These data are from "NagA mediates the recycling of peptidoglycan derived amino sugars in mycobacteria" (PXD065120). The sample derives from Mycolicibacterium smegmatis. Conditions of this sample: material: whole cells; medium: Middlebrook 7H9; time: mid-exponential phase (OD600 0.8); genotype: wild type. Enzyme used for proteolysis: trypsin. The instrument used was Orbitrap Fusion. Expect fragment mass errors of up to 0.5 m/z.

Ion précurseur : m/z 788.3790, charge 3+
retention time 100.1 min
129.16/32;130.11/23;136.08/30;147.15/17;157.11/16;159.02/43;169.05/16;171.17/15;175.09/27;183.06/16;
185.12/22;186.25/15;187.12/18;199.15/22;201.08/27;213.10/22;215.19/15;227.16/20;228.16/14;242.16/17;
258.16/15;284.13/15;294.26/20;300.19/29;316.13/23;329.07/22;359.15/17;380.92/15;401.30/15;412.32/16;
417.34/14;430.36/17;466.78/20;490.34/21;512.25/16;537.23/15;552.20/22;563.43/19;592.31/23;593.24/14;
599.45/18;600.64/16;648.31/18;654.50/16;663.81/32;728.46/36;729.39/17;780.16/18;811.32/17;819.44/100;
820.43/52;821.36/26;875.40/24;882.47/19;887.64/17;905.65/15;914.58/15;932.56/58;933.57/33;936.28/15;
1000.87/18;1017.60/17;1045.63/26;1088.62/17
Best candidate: RYVALTDILGAEDAFGDM[Oxidation]DFK
How sure: 90%
Close rivals: n/a
Modifications: oxidation on M18; Molecular formula: C105H159N25O35S; Monoisotopic mass: 2362.1151 Da; Error: +0.0 ppm; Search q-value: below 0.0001; Species: Mycolicibacterium smegmatis
Assignments:
m/z 129.16: a1 or y1-H2O
m/z 136.08: imm(Y)
m/z 147.15: y1
m/z 294.26: y2
m/z 401.30: b3-H2O
m/z 466.78: b8²⁺
m/z 490.34: b4
m/z 552.20: b10²⁺
m/z 728.46: y6
m/z 729.39: y6 13C
m/z 819.44: b7
m/z 820.43: b7 13C
m/z 875.40: y7
m/z 914.58: b8-H2O
m/z 932.56: b8
m/z 933.57: b8 13C
m/z 1017.60: a9
m/z 1045.63: b9